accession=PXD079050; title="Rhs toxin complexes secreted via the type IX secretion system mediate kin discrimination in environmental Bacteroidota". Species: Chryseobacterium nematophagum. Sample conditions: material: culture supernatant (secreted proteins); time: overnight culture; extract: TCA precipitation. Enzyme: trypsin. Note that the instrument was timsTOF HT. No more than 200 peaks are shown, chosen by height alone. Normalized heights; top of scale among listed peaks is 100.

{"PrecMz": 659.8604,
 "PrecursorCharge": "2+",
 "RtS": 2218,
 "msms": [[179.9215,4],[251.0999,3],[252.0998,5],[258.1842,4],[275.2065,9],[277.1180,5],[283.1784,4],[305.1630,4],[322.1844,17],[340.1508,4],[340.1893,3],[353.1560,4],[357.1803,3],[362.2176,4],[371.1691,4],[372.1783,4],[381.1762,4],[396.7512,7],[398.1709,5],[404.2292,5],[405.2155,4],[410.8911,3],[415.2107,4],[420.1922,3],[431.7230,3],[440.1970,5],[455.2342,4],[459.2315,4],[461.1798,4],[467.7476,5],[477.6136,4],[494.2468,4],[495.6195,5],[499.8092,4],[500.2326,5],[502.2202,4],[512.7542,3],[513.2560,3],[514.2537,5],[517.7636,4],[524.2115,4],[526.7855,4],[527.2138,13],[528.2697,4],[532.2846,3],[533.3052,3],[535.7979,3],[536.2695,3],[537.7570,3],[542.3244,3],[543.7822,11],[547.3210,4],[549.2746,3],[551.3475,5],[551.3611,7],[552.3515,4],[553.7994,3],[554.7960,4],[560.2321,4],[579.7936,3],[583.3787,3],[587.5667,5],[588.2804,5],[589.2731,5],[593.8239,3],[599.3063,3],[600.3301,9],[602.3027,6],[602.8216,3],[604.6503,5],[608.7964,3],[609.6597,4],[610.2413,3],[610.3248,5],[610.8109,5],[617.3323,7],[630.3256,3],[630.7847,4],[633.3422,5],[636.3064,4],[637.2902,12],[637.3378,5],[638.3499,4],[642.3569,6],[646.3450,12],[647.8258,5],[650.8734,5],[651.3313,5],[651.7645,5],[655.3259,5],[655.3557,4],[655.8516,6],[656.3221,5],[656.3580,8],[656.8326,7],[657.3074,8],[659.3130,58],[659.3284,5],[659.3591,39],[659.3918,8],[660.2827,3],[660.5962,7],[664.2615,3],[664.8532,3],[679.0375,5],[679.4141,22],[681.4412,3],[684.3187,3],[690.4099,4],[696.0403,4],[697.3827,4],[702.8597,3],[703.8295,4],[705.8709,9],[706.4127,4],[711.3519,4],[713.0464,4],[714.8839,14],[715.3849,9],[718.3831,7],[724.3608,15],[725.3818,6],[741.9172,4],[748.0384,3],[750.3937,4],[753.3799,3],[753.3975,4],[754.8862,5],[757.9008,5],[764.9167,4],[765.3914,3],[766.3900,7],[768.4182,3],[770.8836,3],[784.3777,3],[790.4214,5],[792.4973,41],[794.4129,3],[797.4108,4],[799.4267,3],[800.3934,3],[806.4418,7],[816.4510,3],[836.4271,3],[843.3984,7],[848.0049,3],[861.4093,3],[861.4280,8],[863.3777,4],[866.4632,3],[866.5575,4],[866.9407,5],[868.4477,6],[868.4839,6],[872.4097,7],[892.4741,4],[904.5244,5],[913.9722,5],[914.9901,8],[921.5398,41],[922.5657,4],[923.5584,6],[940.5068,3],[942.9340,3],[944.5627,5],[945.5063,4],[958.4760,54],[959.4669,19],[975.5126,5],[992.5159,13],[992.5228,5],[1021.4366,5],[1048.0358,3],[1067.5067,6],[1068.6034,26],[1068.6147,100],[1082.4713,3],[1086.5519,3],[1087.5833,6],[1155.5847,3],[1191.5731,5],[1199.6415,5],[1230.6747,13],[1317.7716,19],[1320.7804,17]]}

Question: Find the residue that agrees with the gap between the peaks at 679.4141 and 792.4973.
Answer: For a gap of 113.0832, the match is leucine or isoleucine (L/I), with residue mass 113.0841.

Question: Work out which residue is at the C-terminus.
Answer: Lysine (K).

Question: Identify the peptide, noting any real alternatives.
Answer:
#1 SYFEIQYLKK | confident, 99%

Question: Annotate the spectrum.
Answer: 251.0999: b2+, 258.1842: y2-NH3+, 275.2065: y2+, 396.7512: y6++, 398.1709: b3+, 405.2155: internal-IQY, 527.2138: b4+, 533.3052: internal-QYLK, 679.4141: y5+, 792.4973: y6+, 921.5398: y7+, 1068.6034: y8+

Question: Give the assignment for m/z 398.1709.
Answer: The annotation at m/z 398.1709 is b3+, which stands for the first 3 residues (SYF), charge 1+.

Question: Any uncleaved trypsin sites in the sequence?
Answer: Missed after K9; count 1.

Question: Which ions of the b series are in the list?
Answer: b2, b3 and b4.

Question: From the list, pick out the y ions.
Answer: y2, y5, y6, y7 and y8.